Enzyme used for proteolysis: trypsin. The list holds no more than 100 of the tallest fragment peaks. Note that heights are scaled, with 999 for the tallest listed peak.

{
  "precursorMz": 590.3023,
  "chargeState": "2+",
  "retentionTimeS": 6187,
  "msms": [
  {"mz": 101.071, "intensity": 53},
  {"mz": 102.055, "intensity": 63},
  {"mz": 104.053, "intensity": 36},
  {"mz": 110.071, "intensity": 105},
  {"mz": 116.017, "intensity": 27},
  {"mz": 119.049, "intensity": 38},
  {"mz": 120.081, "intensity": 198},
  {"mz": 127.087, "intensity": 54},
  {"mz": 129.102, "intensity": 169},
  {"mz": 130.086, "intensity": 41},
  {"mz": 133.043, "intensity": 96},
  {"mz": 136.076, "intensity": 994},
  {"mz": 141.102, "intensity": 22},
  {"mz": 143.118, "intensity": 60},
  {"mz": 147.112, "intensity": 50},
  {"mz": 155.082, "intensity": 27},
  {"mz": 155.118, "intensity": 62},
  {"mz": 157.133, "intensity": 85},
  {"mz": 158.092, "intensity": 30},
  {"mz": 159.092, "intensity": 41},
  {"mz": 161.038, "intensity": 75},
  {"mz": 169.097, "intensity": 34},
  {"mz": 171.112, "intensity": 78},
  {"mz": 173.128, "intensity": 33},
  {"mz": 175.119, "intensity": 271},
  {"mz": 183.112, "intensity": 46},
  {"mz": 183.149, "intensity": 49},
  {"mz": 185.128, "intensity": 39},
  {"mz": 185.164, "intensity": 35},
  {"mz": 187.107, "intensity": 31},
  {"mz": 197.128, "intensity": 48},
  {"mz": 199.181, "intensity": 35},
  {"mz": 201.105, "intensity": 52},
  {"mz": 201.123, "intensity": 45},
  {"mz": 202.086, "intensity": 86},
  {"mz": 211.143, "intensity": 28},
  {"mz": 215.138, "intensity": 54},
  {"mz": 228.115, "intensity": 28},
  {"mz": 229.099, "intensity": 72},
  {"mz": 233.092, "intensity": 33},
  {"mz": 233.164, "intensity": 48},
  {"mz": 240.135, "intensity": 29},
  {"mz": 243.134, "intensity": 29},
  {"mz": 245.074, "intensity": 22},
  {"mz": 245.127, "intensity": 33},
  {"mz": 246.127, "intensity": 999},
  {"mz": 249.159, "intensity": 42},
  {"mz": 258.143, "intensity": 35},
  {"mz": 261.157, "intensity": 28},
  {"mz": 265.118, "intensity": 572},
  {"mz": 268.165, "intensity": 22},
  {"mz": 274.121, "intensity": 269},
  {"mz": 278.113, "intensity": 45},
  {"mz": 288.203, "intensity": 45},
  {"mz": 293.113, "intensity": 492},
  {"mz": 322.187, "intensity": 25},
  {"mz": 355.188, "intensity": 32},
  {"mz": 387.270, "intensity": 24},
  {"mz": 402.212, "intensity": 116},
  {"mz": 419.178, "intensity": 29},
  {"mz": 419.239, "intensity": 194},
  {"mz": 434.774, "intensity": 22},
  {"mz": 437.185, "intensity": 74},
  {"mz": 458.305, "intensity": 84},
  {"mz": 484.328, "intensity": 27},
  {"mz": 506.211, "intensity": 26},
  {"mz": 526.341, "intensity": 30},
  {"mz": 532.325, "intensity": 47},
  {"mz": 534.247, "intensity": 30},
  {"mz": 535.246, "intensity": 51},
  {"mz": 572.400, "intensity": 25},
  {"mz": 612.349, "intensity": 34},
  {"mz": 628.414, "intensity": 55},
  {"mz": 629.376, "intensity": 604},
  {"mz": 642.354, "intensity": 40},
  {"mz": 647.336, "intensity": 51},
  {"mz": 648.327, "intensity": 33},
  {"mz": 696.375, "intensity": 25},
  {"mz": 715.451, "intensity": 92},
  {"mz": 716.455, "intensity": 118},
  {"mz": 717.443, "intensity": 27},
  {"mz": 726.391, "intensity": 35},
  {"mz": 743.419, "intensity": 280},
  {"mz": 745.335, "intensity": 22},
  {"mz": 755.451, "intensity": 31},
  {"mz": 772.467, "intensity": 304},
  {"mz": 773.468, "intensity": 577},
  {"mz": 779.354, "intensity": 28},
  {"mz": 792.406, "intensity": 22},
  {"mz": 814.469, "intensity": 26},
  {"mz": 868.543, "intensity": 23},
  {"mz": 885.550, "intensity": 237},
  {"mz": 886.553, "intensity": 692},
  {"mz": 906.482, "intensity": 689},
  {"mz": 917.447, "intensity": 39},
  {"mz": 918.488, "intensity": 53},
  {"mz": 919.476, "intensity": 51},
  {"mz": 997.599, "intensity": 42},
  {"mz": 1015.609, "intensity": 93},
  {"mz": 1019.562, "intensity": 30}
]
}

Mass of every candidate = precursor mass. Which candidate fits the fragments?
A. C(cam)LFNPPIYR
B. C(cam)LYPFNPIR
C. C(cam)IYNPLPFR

Answer C: C(cam)IYNPLPFR.

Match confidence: 0.99
Peak assignments: 175.119 [y1 +R], 322.187 [y2 +F], 419.239 [y3 +P], 532.325 [y4 +L], 629.376 [y5 +P], 743.419 [y6 +N], 906.482 [y7 +Y], 1019.562 [y8 +I], 274.121 [b2 +C(cam)I], 437.185 [b3 +Y], 158.092 [y1-NH3], 402.212 [y3-NH3], 612.349 [y5-NH3], 726.391 [y6-NH3], 419.178 [b3-H2O], 133.043 [a1], 246.127 [a2], 183.149 [int PL-CO], 211.143 [int PL], 245.127 [int PF], 278.113 [int YN], 120.081 [Imm-F], 136.076 [Imm-Y]
Another precursor seems to contribute: YELGSGLAVLR [z=2] - 288.203 [y2], 293.113 [b2], 387.270 [y3], 458.305 [y4], 628.414 [y6], 772.467 [y8], 885.550 [y9]